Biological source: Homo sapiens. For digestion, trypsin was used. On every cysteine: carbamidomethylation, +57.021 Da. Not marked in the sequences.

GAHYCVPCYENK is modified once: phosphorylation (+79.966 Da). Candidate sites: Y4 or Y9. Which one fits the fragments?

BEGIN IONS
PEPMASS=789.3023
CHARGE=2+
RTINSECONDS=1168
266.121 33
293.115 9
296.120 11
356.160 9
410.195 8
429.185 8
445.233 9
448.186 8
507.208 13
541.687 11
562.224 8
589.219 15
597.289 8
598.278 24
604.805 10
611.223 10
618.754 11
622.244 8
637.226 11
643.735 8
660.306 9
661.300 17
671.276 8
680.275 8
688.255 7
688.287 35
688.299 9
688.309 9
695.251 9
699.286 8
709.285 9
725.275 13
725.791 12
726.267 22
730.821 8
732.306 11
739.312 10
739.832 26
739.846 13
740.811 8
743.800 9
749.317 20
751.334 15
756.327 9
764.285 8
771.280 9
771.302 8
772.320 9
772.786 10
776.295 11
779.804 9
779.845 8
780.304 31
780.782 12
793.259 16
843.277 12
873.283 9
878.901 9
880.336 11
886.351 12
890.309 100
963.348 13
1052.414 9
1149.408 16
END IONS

Y9, not Y4, is consistent with b6 at 688.287, y5 at 793.259 and y6 at 890.309. Answer: Y9 (GAHYCVPCY(ph)ENK).

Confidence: 0.99
Peak annotations: 266.12 -> b3, 429.19 -> b4, 589.22 -> b5, 688.29 -> b6, 725.28 -> y10++, 780.78 -> p-NH3++, 793.26 -> y5, 873.28 -> y6-NH3, 890.31 -> y6, 1149.41 -> y8